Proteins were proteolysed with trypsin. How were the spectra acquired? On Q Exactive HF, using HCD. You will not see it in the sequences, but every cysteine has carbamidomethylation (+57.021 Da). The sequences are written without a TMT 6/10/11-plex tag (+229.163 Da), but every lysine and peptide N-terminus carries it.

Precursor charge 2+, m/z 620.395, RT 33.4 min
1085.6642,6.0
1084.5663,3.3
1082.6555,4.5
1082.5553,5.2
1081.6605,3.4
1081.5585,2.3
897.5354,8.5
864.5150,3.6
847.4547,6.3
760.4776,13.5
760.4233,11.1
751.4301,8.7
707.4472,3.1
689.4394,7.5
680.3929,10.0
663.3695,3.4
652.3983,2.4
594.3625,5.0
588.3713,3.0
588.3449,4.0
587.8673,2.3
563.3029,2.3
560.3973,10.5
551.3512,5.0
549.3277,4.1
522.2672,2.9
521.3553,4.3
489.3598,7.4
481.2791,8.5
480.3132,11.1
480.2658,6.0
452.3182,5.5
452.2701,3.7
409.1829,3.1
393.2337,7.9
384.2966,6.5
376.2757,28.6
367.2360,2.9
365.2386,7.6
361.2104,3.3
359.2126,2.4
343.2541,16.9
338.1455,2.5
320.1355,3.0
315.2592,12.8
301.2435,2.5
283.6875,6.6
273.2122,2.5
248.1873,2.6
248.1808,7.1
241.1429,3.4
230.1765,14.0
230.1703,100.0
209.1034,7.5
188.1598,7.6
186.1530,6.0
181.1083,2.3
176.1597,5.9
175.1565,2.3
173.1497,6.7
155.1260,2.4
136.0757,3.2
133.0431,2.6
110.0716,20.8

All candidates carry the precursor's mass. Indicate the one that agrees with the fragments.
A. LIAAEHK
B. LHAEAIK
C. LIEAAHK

B fits best. The b and y ions that match come to 4 for A, 12 for B and 4 for C.

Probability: 0.99
Peaks accounted for: immonium H (110.07), intact tag (230.17), a1 (315.26), int. HAE-H2O (320.14), int. HAE (338.15), b1 (343.25), y1 (376.28), int. HAEA (409.18), a2 (452.32), b2 (480.31), y2 (489.36), b3 (551.35), y3 (560.40), a4 (652.40), b4 (680.39), y4 (689.44), b5 (751.43), y5 (760.48), b6 (864.52), y6 (897.54)